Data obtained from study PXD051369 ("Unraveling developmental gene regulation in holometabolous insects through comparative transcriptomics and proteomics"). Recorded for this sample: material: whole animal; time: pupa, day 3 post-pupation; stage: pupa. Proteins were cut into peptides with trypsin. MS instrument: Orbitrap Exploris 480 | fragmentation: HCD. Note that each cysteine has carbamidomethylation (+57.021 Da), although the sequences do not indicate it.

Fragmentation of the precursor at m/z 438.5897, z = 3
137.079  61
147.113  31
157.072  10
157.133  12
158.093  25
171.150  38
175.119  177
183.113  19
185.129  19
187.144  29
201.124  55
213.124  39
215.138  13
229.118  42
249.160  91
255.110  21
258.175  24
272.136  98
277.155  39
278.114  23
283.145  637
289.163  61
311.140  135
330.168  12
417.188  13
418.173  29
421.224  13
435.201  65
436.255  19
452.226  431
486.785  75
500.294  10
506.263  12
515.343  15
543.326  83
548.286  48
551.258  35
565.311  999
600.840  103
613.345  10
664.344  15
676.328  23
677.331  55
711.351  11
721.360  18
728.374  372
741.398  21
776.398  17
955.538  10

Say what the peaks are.
175.119 (y1); 515.343 (y4); 258.175 (y4++); 436.255 (y7++); 486.785 (y8++); 543.326 (y9++); 600.840 (y10++); 229.118 (b2); 158.093 (y1-NH3); 613.345 (y5-NH3); 741.398 (y6-NH3); 955.538 (y8-NH3); 201.124 (a2)

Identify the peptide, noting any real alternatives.
IDITIQDALRR
Match confidence: near certain, 99%

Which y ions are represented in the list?
y1, y4, y7, y8, y9 and y10.

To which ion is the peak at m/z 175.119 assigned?
The peak at m/z 175.119 belongs to y1, i.e. the last residue (R), charge 1+.